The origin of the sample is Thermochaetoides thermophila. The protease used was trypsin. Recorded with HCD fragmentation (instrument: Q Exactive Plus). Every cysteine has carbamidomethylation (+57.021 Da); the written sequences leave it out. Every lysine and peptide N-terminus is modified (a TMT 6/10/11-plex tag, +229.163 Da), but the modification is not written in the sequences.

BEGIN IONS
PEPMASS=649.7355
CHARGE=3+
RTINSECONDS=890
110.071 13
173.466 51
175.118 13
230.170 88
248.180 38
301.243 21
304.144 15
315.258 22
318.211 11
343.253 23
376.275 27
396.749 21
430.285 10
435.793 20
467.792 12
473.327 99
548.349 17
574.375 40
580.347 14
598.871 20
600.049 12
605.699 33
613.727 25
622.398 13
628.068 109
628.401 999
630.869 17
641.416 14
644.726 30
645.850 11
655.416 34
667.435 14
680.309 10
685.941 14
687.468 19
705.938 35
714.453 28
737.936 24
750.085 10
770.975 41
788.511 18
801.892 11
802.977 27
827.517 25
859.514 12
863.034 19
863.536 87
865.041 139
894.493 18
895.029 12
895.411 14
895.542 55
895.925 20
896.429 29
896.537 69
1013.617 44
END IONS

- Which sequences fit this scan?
  ISM(+15.99)KPQTITPK
ID confidence: 99%
Could also be: -

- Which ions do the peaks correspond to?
  precursor-64(3+) = 628.401; y2 = 473.327; whole tag = 230.170; y7 = 1013.617; y10-64(2+) = 770.975; y3 = 574.375; y1 = 376.275; y10(2+) = 802.977; b9(2+) = 737.936; b1 = 343.253; a1 = 315.258; y5 = 788.511; b7(2+) = 630.869; y8(2+) = 685.941; b6(2+) = 580.347; b4(2+) = 467.792; b2 = 430.285

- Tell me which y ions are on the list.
  y1, y2, y3, y5, y7, y8 and y10.

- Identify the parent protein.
  Translation initiation factor RLI1 (RLI1, G0SEV9, Chaetomium thermophilum), residues 412 to 422.